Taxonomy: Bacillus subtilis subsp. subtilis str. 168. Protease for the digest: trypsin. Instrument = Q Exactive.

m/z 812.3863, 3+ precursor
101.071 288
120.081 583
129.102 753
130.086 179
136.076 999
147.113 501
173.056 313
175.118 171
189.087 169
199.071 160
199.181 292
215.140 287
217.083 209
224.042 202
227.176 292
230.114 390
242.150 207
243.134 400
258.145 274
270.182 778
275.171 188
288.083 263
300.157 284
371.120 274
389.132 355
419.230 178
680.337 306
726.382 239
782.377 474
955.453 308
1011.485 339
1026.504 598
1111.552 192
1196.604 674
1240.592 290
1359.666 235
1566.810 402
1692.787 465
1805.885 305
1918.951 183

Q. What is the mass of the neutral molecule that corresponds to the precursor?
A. 2434.137 Da, from (m/z − 1.00728) × 3.

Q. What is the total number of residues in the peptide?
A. A total of 22 residues.

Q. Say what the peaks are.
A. 147.11 [y1 +K], 275.17 [y2 +Q], 726.38 [y6], 955.45 [y8 +ND], 1026.50 [y9 +A], 1196.60 [y11 +GL], 1359.67 [y12 +Y], 680.34 [y12(2+)], 782.38 [y14(2+) +GF], 1692.79 [y15 +E], 1805.89 [y16 +L], 1918.95 [y17 +L], 173.06 [b2 +GD], 288.08 [b3 +D], 389.13 [b4 +T], 129.10 [y1-18], 130.09 [y1-17], 258.15 [y2-17], 371.12 [b4-18], 189.09 [internal-DT-28], 199.07 [internal-DT-18], 199.18 [internal-LL-28], 215.14 [internal-LE-28], 217.08 [internal-DT], 227.18 [internal-LL], 230.11 [internal-TQ], 242.15 [internal-QL], 243.13 [internal-LE], 300.16 [internal-LEG], 101.07 [imm Q], 120.08 [imm F], 136.08 [imm Y]

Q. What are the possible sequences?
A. GDDTQLLEGFYGLANDHNSLQK - 0.99